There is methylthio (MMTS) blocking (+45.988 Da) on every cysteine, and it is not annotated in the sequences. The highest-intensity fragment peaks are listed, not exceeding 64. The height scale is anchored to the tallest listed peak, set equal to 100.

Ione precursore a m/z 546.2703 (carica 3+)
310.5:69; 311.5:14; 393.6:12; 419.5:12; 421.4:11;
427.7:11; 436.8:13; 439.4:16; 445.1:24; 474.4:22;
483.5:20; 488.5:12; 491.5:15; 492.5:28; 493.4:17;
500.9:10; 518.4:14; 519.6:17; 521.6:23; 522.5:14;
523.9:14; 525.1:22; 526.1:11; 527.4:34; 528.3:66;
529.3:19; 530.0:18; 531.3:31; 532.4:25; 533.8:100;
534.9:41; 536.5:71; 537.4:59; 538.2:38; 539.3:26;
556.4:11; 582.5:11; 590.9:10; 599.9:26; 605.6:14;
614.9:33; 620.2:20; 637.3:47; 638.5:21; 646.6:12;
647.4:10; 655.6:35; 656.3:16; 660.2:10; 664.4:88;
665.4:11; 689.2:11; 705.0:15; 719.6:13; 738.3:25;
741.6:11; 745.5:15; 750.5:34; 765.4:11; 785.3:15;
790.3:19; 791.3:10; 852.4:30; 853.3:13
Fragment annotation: 637.3 y5 | 765.4 y6 | 852.4 y7 | 750.5 y12++ | 656.3 b5 | 785.3 b6 | 436.8 b7++ | 599.9 b10++ | 664.4 b11++ | 500.9 b8++ or y12+++ | 638.5 y5 isotope | 853.3 y7 isotope
First choice: HNKEFESQVVEYK (prob. 0.99)
Mods: none
Elemental formula: C73H109N19O24
Monoisotopic mass: 1635.7893 Da
Matched intensity: 21%
Bond coverage: 7 of 12
Organism: Bemisia tabaci

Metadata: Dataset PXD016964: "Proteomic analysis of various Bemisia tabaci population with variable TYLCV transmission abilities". The sample analysed here came from Bemisia tabaci. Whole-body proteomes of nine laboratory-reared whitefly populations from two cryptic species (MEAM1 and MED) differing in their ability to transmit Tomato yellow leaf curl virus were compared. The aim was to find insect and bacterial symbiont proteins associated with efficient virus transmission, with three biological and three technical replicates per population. Sample details: material: whole adult insects; medium: cotton seedlings. The digestion used trypsin. Data acquired on LTQ Orbitrap Velos. Expect fragment mass errors of up to 0.5 m/z.